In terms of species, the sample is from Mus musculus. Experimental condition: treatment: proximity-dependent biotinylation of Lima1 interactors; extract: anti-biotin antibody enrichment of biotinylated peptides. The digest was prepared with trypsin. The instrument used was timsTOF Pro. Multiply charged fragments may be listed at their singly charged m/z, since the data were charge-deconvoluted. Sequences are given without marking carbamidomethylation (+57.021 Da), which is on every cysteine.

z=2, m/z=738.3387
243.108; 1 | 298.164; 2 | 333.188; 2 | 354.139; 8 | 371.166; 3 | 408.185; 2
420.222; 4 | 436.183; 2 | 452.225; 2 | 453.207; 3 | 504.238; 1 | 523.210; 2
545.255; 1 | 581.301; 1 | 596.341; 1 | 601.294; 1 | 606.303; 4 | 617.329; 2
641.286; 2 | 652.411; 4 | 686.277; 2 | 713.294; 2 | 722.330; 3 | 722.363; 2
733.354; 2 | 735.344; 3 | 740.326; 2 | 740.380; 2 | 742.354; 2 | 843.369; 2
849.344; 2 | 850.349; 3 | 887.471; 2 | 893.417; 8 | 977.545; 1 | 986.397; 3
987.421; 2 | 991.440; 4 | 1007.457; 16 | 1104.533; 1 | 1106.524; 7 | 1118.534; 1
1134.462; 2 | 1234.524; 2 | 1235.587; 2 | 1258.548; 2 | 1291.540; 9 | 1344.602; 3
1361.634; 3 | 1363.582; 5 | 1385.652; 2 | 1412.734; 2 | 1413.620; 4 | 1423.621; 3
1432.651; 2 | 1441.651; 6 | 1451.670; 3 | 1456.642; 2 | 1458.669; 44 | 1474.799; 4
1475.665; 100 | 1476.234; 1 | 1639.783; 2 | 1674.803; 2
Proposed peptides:
#1 LAGTFHYYSCEK | 85%
Modifications: only the fixed ones
Formula: C67H94N16O20S
Precursor mass error: +5.2 ppm
Intensity explained: 6%
Backbone bonds with an ion: 7 of 11
Protein: Sterol-4-alpha-carboxylate 3-dehydrogenase, decarboxylating (Nsdhl, Q9R1J0)
Species: Mus musculus
Neutral mass: 1474.663 Da
Cleavage: one end was not made by the enzyme
Stretches of unproven order: L1-A2, T4-F5, C10-K12
Labelled peaks: 436.183: y3, 523.210: y4, 686.277: y5, 849.344: y6, 986.397: y7, 1234.524: y9, 1291.540: y10